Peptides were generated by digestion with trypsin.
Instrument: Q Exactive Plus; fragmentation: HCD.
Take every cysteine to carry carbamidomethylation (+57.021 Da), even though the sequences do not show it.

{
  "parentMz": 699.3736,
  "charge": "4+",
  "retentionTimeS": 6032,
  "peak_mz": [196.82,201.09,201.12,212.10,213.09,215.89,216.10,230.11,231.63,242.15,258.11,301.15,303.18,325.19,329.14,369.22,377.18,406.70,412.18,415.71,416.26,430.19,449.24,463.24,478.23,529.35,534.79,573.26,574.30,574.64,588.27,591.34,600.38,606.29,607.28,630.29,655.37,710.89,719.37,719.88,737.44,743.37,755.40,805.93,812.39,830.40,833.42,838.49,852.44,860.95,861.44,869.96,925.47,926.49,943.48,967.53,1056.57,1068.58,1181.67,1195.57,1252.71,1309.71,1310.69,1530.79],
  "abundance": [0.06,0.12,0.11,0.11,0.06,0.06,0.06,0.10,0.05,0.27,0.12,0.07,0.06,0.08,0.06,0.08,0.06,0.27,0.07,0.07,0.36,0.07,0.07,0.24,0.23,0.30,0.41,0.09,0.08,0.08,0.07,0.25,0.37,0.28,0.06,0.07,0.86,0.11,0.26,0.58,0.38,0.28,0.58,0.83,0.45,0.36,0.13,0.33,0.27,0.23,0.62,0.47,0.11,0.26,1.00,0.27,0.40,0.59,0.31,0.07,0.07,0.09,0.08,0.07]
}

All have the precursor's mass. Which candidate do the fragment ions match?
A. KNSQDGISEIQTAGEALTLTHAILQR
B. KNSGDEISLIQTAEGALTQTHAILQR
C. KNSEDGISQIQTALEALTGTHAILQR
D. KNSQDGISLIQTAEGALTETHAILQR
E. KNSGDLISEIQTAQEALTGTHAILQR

D, that is, KNSQDGISLIQTAEGALTETHAILQR. The b and y ion matches total 13 for A, 9 for B, 12 for C, 28 for D and 11 for E.

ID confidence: confident, 99%
Labelled peaks:
* 201.09 = internal-AE
* 201.12 = internal-IS
* 212.10 = internal-QT-H2O
* 216.10 = internal-SQ
* 230.11 = internal-QT
* 242.15 = internal-IQ
* 258.11 = internal-AEG
* 301.15 = internal-QTA
* 303.18 = y2
* 329.14 = internal-AEGA
* 369.22 = y6(2+)
* 406.70 = b8-H2O(2+)
* 415.71 = b8(2+)
* 416.26 = y3
* 463.24 = b9-H2O(2+)
* 529.35 = y4
* 534.79 = y9(2+)
* 573.26 = b5
* 591.34 = y10(2+)
* 600.38 = y5
* 630.29 = b6
* 655.37 = y12(2+)
* 710.89 = y13-H2O(2+)
* 719.88 = y13(2+)
* 737.44 = y6
* 743.37 = b7
* 755.40 = y14(2+)
* 805.93 = y15(2+)
* 812.39 = b8-H2O
* 830.40 = b8
* 838.49 = y7
* 860.95 = y16-H2O(2+)
* 861.44 = y16-NH3(2+)
* 869.96 = y16(2+)
* 925.47 = b9-H2O
* 926.49 = y17(2+)
* 943.48 = b9
* 967.53 = y8
* 1056.57 = b10
* 1068.58 = y9
* 1181.67 = y10
* 1252.71 = y11
* 1309.71 = y12
* 1310.69 = b25(2+)